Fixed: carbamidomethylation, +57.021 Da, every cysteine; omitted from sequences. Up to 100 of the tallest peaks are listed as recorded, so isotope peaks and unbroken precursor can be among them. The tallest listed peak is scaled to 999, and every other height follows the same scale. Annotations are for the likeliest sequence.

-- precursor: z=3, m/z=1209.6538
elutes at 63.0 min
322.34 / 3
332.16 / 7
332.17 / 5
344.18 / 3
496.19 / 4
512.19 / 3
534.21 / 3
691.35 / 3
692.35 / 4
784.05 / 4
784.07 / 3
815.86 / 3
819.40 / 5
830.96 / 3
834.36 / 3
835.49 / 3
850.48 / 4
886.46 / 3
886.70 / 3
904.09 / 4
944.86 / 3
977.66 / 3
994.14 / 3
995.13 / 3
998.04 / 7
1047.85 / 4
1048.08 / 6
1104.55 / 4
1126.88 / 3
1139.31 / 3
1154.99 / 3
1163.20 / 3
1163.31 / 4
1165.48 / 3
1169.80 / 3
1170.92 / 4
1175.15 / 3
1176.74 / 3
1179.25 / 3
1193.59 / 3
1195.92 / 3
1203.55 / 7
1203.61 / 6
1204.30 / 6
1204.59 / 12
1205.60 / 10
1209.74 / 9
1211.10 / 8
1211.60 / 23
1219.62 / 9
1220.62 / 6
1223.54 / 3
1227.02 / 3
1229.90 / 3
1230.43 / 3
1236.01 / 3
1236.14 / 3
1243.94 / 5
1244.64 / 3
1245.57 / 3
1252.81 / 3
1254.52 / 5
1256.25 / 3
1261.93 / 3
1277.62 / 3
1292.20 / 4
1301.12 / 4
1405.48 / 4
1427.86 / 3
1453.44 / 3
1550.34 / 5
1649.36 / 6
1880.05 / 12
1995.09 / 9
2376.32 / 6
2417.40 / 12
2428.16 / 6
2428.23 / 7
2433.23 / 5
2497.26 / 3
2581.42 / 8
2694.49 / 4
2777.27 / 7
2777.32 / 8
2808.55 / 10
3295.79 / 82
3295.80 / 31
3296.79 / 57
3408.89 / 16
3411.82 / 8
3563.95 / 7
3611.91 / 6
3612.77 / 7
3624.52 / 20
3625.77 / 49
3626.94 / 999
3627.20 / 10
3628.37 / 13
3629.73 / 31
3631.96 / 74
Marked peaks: 1880.05 y17; 1995.09 y18; 998.04 y18(2+); 2581.42 y24; 2694.49 y25; 2808.55 y26; 1550.34 y28(2+); 3295.79 y30; 3408.89 y31; 332.16 b3; 691.35 b6; 819.40 b7; 3626.94 p; 3296.79 y30 M+1
Peptide candidates: {"AM[Oxidation]IPVYQNITTTAIVDPDQIKENLISQLTGPVK": "possible, 60%"}
Observed mass: 3625.940 Da

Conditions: The origin of the sample is Chryseobacterium nematophagum. Digested with trypsin. The spectra were recorded on timsTOF HT.